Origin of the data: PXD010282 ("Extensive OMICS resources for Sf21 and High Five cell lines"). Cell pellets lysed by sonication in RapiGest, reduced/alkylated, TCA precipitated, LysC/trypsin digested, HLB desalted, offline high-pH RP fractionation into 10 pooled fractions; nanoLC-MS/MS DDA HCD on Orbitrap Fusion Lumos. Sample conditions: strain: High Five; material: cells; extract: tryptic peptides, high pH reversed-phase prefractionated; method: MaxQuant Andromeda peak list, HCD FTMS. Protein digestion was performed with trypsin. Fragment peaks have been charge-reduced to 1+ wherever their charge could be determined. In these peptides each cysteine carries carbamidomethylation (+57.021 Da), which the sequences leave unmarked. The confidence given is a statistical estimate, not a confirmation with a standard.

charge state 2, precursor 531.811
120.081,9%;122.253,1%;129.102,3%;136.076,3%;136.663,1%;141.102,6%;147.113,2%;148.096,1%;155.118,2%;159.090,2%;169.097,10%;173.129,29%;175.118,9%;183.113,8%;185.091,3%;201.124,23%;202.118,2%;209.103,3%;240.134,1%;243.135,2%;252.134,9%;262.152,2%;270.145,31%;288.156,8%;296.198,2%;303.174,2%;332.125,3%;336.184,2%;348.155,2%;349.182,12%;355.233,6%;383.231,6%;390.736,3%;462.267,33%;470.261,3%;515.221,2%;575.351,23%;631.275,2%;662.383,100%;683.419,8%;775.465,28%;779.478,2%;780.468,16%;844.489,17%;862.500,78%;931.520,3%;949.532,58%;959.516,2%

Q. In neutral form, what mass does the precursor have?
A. Neutral mass: 1061.607 Da; formula: (m/z − 1.00728) × 2.

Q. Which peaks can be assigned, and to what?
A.
ion	m/z
y1+	175.12
y2+	262.15
y3+	349.18
y4+	462.27
y5+	575.35
y6+	662.38
y7+	775.47
y8+	862.50
y9+	949.53
b2+	201.12
b3+	288.16
y8-H2O+	844.49
y9-H2O+	931.52
b2-H2O+	183.11
b3-H2O+	270.15
b4-H2O+	383.23
b5-H2O+	470.26
a2+	173.13

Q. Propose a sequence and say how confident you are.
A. LSSLSILSSR 99%

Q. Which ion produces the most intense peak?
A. For m/z 662.383, the assignment is y6+: the last 6 residues (SILSSR), charge 1+.

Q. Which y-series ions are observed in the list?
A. y1, y2, y3, y4, y5, y6, y7, y8 and y9.